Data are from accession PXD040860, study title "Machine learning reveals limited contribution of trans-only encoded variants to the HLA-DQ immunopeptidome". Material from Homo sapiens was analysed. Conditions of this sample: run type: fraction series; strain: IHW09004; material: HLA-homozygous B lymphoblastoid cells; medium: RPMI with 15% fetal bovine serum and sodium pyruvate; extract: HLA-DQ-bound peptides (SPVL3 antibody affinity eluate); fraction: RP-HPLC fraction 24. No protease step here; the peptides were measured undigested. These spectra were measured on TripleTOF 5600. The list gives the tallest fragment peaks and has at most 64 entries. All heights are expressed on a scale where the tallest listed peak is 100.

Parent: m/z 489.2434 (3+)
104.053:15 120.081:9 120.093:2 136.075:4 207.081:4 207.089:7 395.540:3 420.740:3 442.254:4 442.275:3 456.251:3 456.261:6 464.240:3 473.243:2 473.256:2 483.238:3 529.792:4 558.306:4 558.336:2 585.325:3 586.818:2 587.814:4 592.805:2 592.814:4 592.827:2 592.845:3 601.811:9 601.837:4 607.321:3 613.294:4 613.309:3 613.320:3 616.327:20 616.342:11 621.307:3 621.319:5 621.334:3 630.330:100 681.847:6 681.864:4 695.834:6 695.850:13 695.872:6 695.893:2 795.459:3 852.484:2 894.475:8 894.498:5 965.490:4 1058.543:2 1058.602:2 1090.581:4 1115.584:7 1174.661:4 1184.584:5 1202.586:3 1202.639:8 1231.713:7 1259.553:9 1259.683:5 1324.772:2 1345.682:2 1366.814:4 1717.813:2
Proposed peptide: RRMWPLAFGSGMG
Estimated probability: 99%
PTMs: none | Chemical formula: C65H100N20O15S2 | Monoisotopic mass: 1464.7118 Da | Precursor error: -2.4 ppm | Share of listed intensity explained: 54% | Bonds covered: 8 of 12 | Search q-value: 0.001 | Protein: MICOS complex subunit MIC10 (MICOS10, Q5TGZ0) | Position in protein: 38-50 | Taxon: Homo sapiens | Measured neutral mass: 1464.708 Da
Peak annotations:
immonium M 104.053
immonium F 120.081
y2 207.081
b6^2 420.740
b7^2 456.251
parent-H2O^3 483.238
b8^2 529.792
b9^2 558.306
b10-H2O^2 592.814
b10^2 601.811
b4-NH3 613.309
b11-H2O^2 621.319
b4 630.330
b12^2 695.850
b7-NH3 894.475
b8 1058.543
b9 1115.584
b10-H2O 1184.584
b10 1202.639
b11 1259.683